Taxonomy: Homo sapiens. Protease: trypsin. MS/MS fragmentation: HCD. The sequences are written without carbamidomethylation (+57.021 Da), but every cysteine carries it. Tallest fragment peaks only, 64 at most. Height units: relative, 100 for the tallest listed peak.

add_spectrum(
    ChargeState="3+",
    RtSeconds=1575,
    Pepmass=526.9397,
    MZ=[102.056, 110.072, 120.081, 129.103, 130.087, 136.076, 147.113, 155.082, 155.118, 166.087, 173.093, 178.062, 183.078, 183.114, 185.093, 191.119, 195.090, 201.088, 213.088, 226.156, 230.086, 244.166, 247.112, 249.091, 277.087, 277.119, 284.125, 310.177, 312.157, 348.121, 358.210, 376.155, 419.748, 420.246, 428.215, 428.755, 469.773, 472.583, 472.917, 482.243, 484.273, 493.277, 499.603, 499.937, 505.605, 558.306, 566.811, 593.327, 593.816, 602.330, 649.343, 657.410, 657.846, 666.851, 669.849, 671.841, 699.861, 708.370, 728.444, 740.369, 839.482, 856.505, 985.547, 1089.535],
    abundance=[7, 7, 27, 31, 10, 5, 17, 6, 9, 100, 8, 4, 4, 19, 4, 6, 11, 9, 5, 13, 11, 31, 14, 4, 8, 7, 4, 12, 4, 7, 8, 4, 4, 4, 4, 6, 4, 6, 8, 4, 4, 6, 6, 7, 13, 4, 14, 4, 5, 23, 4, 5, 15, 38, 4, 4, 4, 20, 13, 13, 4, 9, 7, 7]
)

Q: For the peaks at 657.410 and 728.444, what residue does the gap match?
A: Taking the difference yields 71.034, in agreement with alanine (A), residue mass 71.037.

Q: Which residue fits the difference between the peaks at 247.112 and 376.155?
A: Observed 129.043, residue mass 129.043, matched to glutamate (E).

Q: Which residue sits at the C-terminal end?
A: Lysine, i.e. K.

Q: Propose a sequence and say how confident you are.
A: VM[+15.9949]EAFEQAERKPK
Reliability: near certain, 99%

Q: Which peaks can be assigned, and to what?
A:
102.06  immonium E
120.08  immonium F
129.10  y1-H2O
130.09  y1-NH3
147.11  y1
173.09  internal EA-CO
183.08  internal EA-H2O
183.11  b2-CH4SO
201.09  internal EA
226.16  y2-H2O
244.17  y2
247.11  b2
249.09  internal M[+15.9949]E-CO
277.09  internal M[+15.9949]E
277.12  internal FE
312.16  b3-CH4SO
348.12  internal M[+15.9949]EA
376.16  b3
419.75  y7-H2O 2+
420.25  y7-NH3 2+
428.76  y7 2+
484.27  y8-H2O 2+
493.28  y8 2+
505.61  precursor-CH4SO 3+
566.81  y9 2+
593.33  y10-H2O 2+
593.82  y10-NH3 2+
602.33  y10 2+
657.41  y5
657.85  y11-H2O 2+
666.85  y11 2+
708.37  y12-CH4SO 2+
728.44  y6
740.37  y12 2+
839.48  y7-NH3
856.51  y7
985.55  y8